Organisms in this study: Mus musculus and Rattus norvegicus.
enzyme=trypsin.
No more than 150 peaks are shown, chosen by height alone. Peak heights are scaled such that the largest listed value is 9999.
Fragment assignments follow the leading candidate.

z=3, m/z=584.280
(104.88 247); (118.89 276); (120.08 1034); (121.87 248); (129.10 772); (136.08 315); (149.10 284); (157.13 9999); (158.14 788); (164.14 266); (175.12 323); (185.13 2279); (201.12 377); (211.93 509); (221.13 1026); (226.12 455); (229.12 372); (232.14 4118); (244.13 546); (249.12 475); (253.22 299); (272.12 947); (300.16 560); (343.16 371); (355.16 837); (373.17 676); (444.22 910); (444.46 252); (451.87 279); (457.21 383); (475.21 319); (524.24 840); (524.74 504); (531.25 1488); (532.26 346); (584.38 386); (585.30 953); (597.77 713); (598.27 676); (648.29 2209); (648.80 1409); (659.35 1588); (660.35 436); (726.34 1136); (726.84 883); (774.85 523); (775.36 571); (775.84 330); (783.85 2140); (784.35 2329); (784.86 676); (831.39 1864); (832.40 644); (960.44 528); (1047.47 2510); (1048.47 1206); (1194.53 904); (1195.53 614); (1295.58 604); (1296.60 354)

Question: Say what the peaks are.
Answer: 120.08 imm F, 157.13 a2, 158.14 a2 isotope, 175.12 y1, 185.13 b2, 201.12 internal VT, 221.13 internal TF-CO, 229.12 internal ID, 232.14 y2, 244.13 internal DK, 249.12 internal TF, 272.12 internal DGV, 300.16 b3, 373.17 internal DGVT, 444.22 y4, 524.24 y10++, 531.25 y5, 532.26 y5 isotope, 597.77 y11++, 598.27 y11++ isotope, 648.29 y12++, 648.80 y12++ isotope, 659.35 y6, 660.35 y6 isotope, 726.34 y14++, 726.84 y14++ isotope, 774.85 y15-H2O++, 775.36 y15-NH3++, 783.85 y15++, 784.35 y15++ isotope, 784.86 y15++ 2nd isotope, 831.39 y8, 832.40 y8 isotope, 960.44 y9, 1047.47 y10, 1194.53 y11, 1195.53 y11 isotope, 1295.58 y12

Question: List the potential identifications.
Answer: AIDGVTFSEGDKSPDGR (prob. 0.99)

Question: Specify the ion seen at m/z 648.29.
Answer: The ion y12++ gives the peak at m/z 648.29; it corresponds to the last 12 residues (TFSEGDKSPDGR), charge 2+.

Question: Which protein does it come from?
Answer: Neural cell adhesion molecule 2 (Ncam2, Q6RKB3, Rattus norvegicus), residues 337 to 353.